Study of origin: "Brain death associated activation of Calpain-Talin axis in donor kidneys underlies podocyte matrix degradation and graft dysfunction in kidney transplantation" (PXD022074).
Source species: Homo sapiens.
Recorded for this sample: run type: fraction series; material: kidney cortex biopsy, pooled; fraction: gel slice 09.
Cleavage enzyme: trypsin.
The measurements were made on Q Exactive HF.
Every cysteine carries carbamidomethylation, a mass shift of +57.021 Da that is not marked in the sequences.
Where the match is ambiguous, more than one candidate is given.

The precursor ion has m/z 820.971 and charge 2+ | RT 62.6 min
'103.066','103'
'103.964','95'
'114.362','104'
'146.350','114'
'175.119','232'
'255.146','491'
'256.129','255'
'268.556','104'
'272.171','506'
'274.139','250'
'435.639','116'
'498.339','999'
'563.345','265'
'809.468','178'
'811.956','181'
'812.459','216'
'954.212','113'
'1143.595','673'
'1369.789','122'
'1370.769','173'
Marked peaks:
175.12 → y1 +R
272.17 → y2 +P
498.34 → y4 +LL
563.35 → y10 2+
274.14 → b3 +SSV
1143.60 → b11
255.15 → y2-NH3
809.47 → y7-NH3
256.13 → b3-H2O
811.96 → parent-H2O 2+
812.46 → parent-NH3 2+
Best hit: SSVLESLVGRDLLPR, 90%
PTMs: none
Molecular formula: C71H125N21O23
Calculated monoisotopic mass: 1639.9257 Da
Matched intensity: 80%
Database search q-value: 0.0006
Neutral mass: 1639.927 Da
Order not shown by the fragments: S1-V3, L4-E5, S6-D11